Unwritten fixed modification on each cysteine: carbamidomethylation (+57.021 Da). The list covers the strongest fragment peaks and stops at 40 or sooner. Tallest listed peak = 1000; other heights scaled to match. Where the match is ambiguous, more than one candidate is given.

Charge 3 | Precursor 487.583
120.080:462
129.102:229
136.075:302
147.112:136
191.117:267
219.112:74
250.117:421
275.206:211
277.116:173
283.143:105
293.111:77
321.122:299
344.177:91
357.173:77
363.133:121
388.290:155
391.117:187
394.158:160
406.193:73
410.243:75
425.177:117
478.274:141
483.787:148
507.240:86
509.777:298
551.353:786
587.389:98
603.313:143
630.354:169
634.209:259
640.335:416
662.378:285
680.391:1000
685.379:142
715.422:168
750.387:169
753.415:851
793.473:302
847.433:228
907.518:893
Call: NYFENIEYLKK
P(correct): 0.99
Modifications: none
Monoisotopic mass: 1459.7347 Da
Bond coverage: 8 of 10
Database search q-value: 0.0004
Observed mass: 1459.727 Da
Ion assignments:
120.080  imm(F)
129.102  y1-H2O
136.075  imm(Y)
147.112  y1
250.117  a2
275.206  y2
277.116  int FE
293.111  int EY
357.173  int ENI
388.290  y3
406.193  int IEY
425.177  b3
509.777  y8-H2O++
551.353  y4
662.378  y5-H2O
680.391  y5
793.473  y6
907.518  y7

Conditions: Sample: Polytomella sp. SAG 198.80. Experimental condition: strain: SAG 198.80; material: cells; medium: HAP medium with acetate (1 gC/L); time: exponential growth phase. Protein cleavage by trypsin. Mass spectrometer used: Q Exactive HF.